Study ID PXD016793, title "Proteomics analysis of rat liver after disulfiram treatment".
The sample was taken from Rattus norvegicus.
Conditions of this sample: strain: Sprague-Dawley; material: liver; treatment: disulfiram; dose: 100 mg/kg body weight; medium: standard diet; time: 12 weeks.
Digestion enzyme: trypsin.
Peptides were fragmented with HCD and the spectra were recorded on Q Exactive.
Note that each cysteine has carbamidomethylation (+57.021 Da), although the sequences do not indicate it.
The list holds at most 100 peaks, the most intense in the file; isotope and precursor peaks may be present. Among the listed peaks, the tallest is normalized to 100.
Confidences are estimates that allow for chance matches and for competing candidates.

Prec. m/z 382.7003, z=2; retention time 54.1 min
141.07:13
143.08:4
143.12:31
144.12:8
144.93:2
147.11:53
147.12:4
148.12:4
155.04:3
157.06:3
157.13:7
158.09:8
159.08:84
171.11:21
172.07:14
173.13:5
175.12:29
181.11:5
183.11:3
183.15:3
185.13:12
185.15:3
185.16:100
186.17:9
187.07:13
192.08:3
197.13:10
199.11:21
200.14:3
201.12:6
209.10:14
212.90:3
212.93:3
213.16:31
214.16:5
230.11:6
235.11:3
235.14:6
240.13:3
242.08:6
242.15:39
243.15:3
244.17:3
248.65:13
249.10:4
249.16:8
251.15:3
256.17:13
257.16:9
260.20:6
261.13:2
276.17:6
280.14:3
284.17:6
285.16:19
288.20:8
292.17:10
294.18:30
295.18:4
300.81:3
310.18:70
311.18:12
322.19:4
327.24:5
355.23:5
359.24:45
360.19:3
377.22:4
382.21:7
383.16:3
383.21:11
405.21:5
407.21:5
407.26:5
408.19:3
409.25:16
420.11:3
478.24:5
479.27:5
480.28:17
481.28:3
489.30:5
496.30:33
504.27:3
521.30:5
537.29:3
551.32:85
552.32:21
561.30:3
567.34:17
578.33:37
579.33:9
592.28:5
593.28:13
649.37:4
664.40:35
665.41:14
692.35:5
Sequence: DAGNIFK
Estimated confidence: 0.99
Modified residues: none
Error: -0.5 ppm
Bond coverage: 6 of 6
Protein's organism: Rattus norvegicus
Order not shown by the fragments: none
Matched peaks: 147.11: y1, 294.18: y2, 407.26: y3, 521.30: y4, 578.33: y5, 649.37: y6, 187.07: b2, 276.17: y2-H2O, 561.30: y5-NH3, 159.08: a2, 148.12: y1+i, 295.18: y2+i, 579.33: y5+i